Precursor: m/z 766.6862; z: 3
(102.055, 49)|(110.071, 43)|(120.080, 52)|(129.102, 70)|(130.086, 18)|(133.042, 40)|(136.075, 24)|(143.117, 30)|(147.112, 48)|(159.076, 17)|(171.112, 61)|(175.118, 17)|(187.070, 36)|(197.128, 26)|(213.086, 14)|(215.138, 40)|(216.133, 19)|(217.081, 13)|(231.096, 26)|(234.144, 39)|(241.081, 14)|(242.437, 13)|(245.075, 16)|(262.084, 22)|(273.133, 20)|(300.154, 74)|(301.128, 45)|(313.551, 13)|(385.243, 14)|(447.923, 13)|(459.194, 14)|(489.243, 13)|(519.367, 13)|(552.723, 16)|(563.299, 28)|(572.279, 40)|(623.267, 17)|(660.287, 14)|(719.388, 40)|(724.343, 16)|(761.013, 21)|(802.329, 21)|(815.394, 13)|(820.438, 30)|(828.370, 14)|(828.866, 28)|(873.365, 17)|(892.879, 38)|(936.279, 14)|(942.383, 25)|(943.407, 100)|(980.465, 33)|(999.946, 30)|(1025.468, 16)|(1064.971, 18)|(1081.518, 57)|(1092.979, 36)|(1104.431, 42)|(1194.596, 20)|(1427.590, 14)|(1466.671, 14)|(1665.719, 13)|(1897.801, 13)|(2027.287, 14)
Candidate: LGEITEEDEEKTEADEFVSK
Chance of being right: 99%
PTMs: none
Calculated mass: 2297.0434 Da
Mass error: -2.9 ppm
Backbone bonds with an ion: 10 of 19
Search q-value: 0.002
Precursor neutral mass: 2297.037 Da
Identified fragments: 102.055 = imm E, 120.080 = imm F, 129.102 = y1-H2O, 130.086 = y1-NH3, 143.117 = a2, 147.112 = y1, 171.112 = b2, 216.133 = y2-H2O, 234.144 = y2, 300.154 = b3, 724.343 = y6, 761.013 = prec-NH3 3+, 828.370 = y14 2+, 892.879 = y15 2+, 943.407 = y16 2+, 999.946 = y17 2+, 1025.468 = y9, 1092.979 = y19 2+

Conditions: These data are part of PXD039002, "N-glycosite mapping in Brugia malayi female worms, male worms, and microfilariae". Sample from Brugia malayi. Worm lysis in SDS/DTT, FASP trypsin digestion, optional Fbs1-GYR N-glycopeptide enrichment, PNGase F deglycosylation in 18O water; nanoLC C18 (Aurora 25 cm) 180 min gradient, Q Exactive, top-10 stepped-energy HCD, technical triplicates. Sample conditions: material: whole worms; time: adult male; treatment: PNGase F deglycosylation in 18O water; extract: total tryptic peptides (no enrichment). Digestion protease: trypsin. Measurements were performed with Q Exactive as the instrument.